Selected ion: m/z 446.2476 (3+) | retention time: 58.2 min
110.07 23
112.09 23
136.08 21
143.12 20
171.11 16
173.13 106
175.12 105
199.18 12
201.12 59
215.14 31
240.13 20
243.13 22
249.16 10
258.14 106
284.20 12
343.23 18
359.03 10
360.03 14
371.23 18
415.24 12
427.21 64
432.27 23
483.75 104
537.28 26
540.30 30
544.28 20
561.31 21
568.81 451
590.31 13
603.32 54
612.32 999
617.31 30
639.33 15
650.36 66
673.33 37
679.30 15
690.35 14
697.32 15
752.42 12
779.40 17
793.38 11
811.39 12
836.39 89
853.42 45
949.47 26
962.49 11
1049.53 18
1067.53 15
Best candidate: VGTLSFC(cam)ALGRR [45%] / VTGLSFC(cam)ALGRR [35%]
Neutral mass: 1335.721 Da
Identified fragments under the best match: b_3 = 258.14, y_1 = 175.12, y_8(2+) = 483.75, b_8 = 836.39, y_9(2+) = 540.30, b_9 = 949.47, imm R-NH3 = 112.09, b_3-H2O = 240.13, b_4 = 371.23, a_4 = 343.23

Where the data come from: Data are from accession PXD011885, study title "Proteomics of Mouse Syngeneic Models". Sample: Mus musculus. Recorded for this sample: strain: MC38; tumor type: colorectal cancer; extract: membrane-enriched fraction. The enzyme used for digestion was trypsin. Fragmentation was carried out by HCD, with Q Exactive as the instrument.